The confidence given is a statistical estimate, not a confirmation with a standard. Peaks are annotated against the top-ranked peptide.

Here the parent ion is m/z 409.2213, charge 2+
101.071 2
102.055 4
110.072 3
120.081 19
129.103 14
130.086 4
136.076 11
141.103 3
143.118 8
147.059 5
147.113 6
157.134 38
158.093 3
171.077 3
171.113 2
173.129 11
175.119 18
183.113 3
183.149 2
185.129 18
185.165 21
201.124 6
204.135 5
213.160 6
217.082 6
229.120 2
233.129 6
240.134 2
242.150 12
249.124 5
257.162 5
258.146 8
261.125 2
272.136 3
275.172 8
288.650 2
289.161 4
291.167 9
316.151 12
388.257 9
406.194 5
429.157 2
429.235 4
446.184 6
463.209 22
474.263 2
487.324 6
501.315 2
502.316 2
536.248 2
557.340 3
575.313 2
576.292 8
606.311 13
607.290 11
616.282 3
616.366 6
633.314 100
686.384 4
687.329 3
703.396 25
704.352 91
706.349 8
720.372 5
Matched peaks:
ion	m/z
y1	175.119
y2	289.161
y3	463.209
y4	576.292
y4(2+)	288.650
y5	633.314
y6	704.352
b2	185.129
b3	242.150
y1-NH3	158.093
y2-NH3	272.136
y3-NH3	446.184
y5-NH3	616.282
y6-NH3	687.329
a2	157.134
internal GL-CO	143.118
internal GL	171.113
Candidate sequences:
1. IAGLC(pam)NR (prob. 90%)
Mods: propionamide on C5
Chemical formula: C33H60N12O10S
Calculated mass: 816.4276 Da
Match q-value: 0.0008
Order not fixed by the main ion series: none

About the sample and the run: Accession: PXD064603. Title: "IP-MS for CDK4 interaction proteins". The sample derives from Homo sapiens. Protease used: trypsin. Spectra from Orbitrap Fusion Lumos, fragmentation method HCD.